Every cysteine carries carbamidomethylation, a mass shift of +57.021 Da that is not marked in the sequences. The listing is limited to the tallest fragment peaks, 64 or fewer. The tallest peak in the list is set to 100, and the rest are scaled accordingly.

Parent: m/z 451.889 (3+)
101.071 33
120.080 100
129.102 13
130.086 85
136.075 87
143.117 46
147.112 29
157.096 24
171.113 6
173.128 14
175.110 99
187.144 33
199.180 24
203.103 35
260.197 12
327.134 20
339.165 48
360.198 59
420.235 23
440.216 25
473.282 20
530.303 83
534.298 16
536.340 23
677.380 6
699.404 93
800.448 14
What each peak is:
360.198 → y3+
473.282 → y4+
530.303 → y5+
677.380 → y6+
101.071 → imm. Q
120.080 → imm. F
136.075 → imm. Y
Rank 1: AAYQDQFGLGQR (0.90)
Theoretical neutral mass: 1352.6473 Da; Share of listed intensity explained: 36%; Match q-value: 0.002; Residues whose order the peaks leave open: A1-Q6, G10-R12

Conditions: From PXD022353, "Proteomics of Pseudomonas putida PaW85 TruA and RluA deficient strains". The sample was obtained from Pseudomonas putida KT2440. The sample: strain: PaW85 (KT2440 isogenic); material: whole cells; genotype: rluA deletion; medium: M9 glucose + casamino acids; time: mid-log phase. Protein digestion was performed with trypsin. Instrument of acquisition: LTQ Orbitrap XL.